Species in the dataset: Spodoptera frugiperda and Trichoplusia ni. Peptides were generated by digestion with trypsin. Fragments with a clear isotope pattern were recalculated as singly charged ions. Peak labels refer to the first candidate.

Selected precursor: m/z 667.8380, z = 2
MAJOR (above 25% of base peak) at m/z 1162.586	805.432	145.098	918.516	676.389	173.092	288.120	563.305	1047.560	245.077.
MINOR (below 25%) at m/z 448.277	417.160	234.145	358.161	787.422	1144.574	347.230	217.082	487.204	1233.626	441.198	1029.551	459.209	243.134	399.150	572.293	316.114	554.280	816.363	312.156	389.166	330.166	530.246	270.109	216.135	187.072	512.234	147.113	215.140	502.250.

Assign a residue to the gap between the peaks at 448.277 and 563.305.
The spacing of 115.028 matches aspartate (D), whose residue mass is 115.027.

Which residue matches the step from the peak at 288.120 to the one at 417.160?
The gap is 129.040, which matches glutamate (E), residue mass 129.043.

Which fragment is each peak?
{"y1": 147.11, "y2": 234.15, "y3": 347.23, "y4": 448.28, "y5": 563.31, "y6": 676.39, "y7": 805.43, "y8": 918.52, "y9": 1047.56, "y10": 1162.59, "y11": 1233.63, "b2": 173.09, "b3": 288.12, "b4": 417.16, "b5": 530.25, "y2-H2O": 216.14, "y7-H2O": 787.42, "y9-H2O": 1029.55, "y10-H2O": 1144.57, "b3-H2O": 270.11, "b4-H2O": 399.15, "b5-H2O": 512.23, "a2": 145.10, "a4": 389.17, "a5": 502.25, "int. AD": 187.07, "int. TL": 215.14, "int. DT": 217.08, "int. EL": 243.13, "int. DE": 245.08, "int. IDT-H2O": 312.16, "int. ADE": 316.11, "int. IDT": 330.17, "int. DEL": 358.16, "int. EIDT": 459.21, "int. DELE": 487.20}

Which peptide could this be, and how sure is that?
TADELEIDTLSK 0.99

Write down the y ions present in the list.
y1, y2, y3, y4, y5, y6, y7, y8, y9, y10 and y11.

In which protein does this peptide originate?
Transferrin-like (LOC113492254, A0A7E5VB16, Trichoplusia ni), residues 163 to 174; number of other genes with the same peptide: 1.